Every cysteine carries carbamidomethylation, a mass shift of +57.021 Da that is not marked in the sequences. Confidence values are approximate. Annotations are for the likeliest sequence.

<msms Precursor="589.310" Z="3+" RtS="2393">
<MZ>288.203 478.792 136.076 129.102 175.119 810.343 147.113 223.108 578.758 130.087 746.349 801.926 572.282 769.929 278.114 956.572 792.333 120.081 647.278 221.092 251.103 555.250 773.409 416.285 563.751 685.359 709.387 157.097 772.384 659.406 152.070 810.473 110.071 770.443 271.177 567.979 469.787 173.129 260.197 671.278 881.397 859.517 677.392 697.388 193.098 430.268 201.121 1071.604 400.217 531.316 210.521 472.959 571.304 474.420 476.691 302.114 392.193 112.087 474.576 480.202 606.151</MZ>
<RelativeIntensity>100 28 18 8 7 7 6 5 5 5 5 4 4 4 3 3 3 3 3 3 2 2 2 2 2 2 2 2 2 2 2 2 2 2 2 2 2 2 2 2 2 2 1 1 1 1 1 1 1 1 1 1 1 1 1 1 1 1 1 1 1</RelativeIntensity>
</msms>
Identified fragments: 147.113 y_1 | 260.197 y_2 | 416.285 y_4 | 531.316 y_5 | 659.406 y_6 | 859.517 y_8 | 430.268 y_8^2 | 956.572 y_9 | 478.792 y_9^2 | 1071.604 y_10 | 709.387 y_13^2 | 773.409 y_15^2 | 801.926 y_16^2 | 221.092 b_2 | 278.114 b_3 | 810.343 b_8 | 129.102 y_1-18 | 130.087 y_1-17 | 469.787 y_9-18^2 | 677.392 y_13-64^2 | 769.929 y_16-64^2 | 746.349 b_8-64 | 792.333 b_8-18 | 193.098 a_2 | 567.979 p-64^3 | 400.217 KDGV internal | 136.076 imm Y
Call: YGGAAM[Oxidation]KDPSLKDGVIK
Match confidence: confident
Alternative assignments: nothing close
Molecular formula: C77H128N20O25S
Theoretical neutral mass: 1764.9080 Da
Intensity explained: 42%
Bonds covered: 12 of 16
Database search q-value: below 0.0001
Residues the ladder does not order: A5-K7, S10-L11, G14-V15

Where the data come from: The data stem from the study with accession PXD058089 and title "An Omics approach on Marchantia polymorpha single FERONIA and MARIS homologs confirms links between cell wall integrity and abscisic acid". Source species: Marchantia polymorpha. Experimental condition: run type: fraction series; material: thallus with rhizoids; pooled conditions: Tak-1, Tak-2, Mpfer-1, Mpmri-1; extract: strong cation exchange fractionation; fraction: SCX fraction 8. Proteolysis: trypsin. The mass spectrometer used was Q Exactive Plus, with HCD as the fragmentation method.